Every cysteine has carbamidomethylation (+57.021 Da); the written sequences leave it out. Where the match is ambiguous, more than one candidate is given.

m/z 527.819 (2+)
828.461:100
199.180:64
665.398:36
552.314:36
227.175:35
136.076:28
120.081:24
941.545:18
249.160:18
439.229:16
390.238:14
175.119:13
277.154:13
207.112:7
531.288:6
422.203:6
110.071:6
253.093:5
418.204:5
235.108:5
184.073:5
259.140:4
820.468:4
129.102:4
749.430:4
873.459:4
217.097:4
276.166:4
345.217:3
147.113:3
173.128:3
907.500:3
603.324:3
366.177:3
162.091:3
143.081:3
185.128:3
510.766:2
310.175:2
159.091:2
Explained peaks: {"y1": 175.119, "y2": 276.166, "y3": 439.229, "y4": 552.314, "y5": 665.398, "y6": 828.461, "y7": 941.545, "b2": 227.175, "b3": 390.238, "y2-NH3": 259.140, "y3-NH3": 422.203, "a2": 199.180, "int. LY-CO": 249.160, "int. LY": 277.154, "imm Y": 136.076}
Interpretation: ILYLLYTR - very strong
Mods: none
Chemical formula: C52H83N11O12
Monoisotopic mass: 1053.6223 Da
Backbone bonds with an ion: 7 of 7
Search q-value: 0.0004
Species: Phaffia rhodozyma
Neutral mass: 1053.623 Da
Stretches of unproven order: none

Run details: Sample from Phaffia rhodozyma. Sample conditions: strain: CBS 6938; material: cells; time: 12 h culture; extract: K-ε-GG ubiquitin remnant peptide enrichment. The peptides come from proteins digested with trypsin. MS/MS on Q Exactive HF-X, fragmentation by HCD.